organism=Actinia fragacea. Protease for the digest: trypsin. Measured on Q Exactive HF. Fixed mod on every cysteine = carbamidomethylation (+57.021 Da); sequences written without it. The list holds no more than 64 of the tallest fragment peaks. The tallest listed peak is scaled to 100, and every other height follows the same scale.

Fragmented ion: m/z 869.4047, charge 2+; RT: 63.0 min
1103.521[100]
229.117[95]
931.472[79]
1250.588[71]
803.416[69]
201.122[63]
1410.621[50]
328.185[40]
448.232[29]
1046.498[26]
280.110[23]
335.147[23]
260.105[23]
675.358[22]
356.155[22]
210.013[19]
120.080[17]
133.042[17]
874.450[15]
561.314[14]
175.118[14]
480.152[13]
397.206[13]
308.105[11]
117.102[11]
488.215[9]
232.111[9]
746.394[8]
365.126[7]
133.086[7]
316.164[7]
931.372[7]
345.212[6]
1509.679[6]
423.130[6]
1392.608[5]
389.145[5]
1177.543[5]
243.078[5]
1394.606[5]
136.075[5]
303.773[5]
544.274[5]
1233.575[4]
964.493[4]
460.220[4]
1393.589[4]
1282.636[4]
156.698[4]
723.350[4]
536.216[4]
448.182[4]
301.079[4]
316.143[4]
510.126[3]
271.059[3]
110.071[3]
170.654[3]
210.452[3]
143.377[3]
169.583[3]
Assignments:
120.080	immonium F
133.042	immonium C(cam)
175.118	y1
201.122	a2
229.117	b2
232.111	internal-VC-CO
260.105	internal-VC
280.110	internal-CF-CO
308.105	internal-CF
328.185	b3
335.147	y2
365.126	internal-CFG
448.232	y3
460.220	a4
480.152	internal-CFGD
488.215	b4
561.314	y4
675.358	y5
746.394	y6
803.416	y7
874.450	y8
931.472	y9
1046.498	y10
1103.521	y11
1250.588	y12
1392.608	y13-H2O
1393.589	y13-NH3
1410.621	y13
1509.679	y14
Call: DIVCFGDGAGANILCR (very strong)
Calculated mass: 1736.7974 Da
Source protein: Uncharacterized protein ZK1073.1-like (LOC116302426, A0A6P8IKT5)
Protein positions: 114-129
Measured neutral mass: 1736.795 Da
Stretches of unproven order: D1-I2